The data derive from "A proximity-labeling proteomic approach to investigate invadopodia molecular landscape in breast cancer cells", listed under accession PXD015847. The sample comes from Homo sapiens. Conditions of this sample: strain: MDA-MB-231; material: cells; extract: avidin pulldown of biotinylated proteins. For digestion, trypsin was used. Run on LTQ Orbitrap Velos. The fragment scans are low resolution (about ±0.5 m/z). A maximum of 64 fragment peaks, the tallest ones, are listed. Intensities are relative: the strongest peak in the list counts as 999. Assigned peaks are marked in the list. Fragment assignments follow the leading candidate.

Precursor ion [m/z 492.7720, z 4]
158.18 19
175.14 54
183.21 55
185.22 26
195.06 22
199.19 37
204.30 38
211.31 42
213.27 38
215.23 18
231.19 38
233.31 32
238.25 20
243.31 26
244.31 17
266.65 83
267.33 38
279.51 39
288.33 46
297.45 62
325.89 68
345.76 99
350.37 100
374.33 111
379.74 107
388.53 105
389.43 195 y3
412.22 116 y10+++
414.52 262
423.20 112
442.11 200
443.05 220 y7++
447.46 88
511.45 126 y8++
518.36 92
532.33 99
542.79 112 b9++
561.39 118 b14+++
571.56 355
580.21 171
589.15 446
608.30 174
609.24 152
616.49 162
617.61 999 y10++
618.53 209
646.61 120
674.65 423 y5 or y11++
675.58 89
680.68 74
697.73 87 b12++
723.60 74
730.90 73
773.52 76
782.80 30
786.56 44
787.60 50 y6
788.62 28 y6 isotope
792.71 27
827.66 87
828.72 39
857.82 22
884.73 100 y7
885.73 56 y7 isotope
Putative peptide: KHLEINPDHPIVE[Carbamidomethyl]TLR
P(correct): 25%
Other candidates: KHLEINPDH[Carbamidomethyl]PIVETLR [15%]; [Carbamidomethyl]-KHLEINPDHPIVETLR [10%]; KHLE[Carbamidomethyl]INPDHPIVETLR [5%]; something else [45%]
Too few site-determining ions to place the modification firmly.